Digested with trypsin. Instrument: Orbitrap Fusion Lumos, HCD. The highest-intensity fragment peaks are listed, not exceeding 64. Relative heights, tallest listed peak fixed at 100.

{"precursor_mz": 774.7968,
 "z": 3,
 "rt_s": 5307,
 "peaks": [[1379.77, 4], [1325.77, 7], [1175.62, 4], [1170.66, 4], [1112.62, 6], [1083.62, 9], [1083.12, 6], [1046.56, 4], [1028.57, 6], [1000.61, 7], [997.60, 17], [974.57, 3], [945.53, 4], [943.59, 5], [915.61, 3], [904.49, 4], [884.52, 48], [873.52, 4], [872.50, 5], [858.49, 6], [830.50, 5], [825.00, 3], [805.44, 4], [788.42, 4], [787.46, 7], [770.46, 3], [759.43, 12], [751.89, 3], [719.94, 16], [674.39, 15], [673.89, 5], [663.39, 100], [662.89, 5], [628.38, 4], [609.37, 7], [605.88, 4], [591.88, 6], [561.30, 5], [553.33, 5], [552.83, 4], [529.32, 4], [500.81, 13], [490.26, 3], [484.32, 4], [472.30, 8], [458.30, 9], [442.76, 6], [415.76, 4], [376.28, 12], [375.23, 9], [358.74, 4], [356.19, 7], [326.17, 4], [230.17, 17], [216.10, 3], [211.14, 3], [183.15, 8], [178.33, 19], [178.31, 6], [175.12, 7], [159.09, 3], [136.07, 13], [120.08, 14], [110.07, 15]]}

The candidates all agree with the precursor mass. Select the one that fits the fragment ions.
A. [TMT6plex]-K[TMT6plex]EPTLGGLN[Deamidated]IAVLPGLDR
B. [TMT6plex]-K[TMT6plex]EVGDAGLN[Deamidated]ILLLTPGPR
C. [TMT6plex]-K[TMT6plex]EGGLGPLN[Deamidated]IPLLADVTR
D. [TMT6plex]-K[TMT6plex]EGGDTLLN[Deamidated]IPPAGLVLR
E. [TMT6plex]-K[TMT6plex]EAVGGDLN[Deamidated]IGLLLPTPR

C, which is [TMT6plex]-K[TMT6plex]EGGLGPLN[Deamidated]IPLLADVTR. Matched b and y ion counts: 2 for A, 3 for B, 24 for C, 5 for D and 7 for E.

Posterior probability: 0.99
Annotated peaks: y1 at 175.12, y3 at 375.23, y4 at 490.26, y5 at 561.30, y6 at 674.39, y7 at 787.46, y8 at 884.52, y8++ at 442.76, y9 at 997.60, y10 at 1112.62, y13 at 1379.77, b2++ at 358.74, b4 at 830.50, b4++ at 415.76, b5 at 943.59, b5++ at 472.30, b6 at 1000.61, b6++ at 500.81, b8++ at 605.88, b9 at 1325.77, b9++ at 663.39, b10++ at 719.94, b12++ at 825.00, b15++ at 974.57, int(PL-CO) at 183.15, int(PL) at 211.14, intact tag at 230.17